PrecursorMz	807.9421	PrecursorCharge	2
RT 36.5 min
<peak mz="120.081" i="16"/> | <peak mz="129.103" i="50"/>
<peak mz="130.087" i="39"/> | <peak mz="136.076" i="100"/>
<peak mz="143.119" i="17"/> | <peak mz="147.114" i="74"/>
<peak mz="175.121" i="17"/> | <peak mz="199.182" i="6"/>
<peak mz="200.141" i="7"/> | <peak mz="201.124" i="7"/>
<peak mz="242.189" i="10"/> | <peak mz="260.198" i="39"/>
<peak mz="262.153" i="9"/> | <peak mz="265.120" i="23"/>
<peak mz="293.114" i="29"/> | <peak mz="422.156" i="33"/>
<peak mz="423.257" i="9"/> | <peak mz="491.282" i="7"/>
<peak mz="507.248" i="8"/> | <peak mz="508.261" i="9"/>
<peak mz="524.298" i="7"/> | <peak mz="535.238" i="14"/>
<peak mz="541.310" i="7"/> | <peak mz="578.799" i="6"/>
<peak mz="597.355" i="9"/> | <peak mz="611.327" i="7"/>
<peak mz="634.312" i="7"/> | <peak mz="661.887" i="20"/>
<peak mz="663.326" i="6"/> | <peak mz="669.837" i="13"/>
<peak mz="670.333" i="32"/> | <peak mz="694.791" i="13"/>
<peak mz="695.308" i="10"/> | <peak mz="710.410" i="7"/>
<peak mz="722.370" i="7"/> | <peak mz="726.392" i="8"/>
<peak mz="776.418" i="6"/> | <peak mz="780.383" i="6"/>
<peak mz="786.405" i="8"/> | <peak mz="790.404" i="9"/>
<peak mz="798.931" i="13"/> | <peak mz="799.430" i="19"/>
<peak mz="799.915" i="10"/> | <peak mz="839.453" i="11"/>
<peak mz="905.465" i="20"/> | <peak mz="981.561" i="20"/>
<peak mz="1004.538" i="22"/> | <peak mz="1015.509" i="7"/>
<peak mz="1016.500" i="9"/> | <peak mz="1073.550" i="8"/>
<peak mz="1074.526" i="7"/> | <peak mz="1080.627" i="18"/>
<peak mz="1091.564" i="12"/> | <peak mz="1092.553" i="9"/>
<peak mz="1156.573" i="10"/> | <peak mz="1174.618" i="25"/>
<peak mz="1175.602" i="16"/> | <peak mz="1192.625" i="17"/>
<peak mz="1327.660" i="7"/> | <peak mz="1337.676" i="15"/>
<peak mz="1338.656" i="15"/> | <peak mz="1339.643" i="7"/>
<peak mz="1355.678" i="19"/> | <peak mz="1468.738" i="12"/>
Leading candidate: YEEIVK(me)EVSTYIK
Reliability: good
Alternatives: nothing close
Mods: methylation on K6
Calculated monoisotopic mass: 1613.8552 Da
Error: +8.9 ppm
Share of listed intensity explained: 75%
Bond coverage: 12 of 12
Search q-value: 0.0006
Precursor neutral mass: 1613.870 Da
Residues whose order the peaks leave open: none
Ion assignments: 129.103: y1-H2O | 130.087: y1-NH3 | 136.076: Y immonium | 147.114: y1 | 242.189: y2-H2O | 260.198: y2 | 265.120: a2 | 293.114: b2 | 422.156: b3 | 423.257: y3 | 491.282: y8++ | 507.248: a4 | 524.298: y4 | 535.238: b4 | 597.355: y10++ | 634.312: b5 | 661.887: y11++ | 669.837: b11-NH3++ | 710.410: y6 | 726.392: y12++ | 776.418: b6 | 798.931: precursor-H2O++ | 799.430: precursor-NH3++ | 839.453: y7 | 905.465: b7 | 981.561: y8 | 1004.538: b8 | 1073.550: b9-H2O | 1074.526: b9-NH3 | 1080.627: y9 | 1091.564: b9 | 1174.618: b10-H2O | 1175.602: b10-NH3 | 1192.625: b10 | 1337.676: b11-H2O | 1338.656: b11-NH3 | 1355.678: b11 | 1468.738: b12

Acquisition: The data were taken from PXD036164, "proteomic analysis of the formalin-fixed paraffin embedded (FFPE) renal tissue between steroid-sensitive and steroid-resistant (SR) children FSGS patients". This sample is of Homo sapiens origin. FFPE sections deparaffinized (xylene, ethanol series), lysed/reduced/alkylated at 99°C, trypsin digested, C18 desalted; EASY-nLC 1200 C18 75 min gradient on Q Exactive HF-X, DDA, HCD. Sample conditions: material: kidney biopsy, formalin-fixed paraffin-embedded; clinical group: focal segmental glomerulosclerosis (children). The peptides come from proteins digested with trypsin. Fragmentation was carried out by HCD.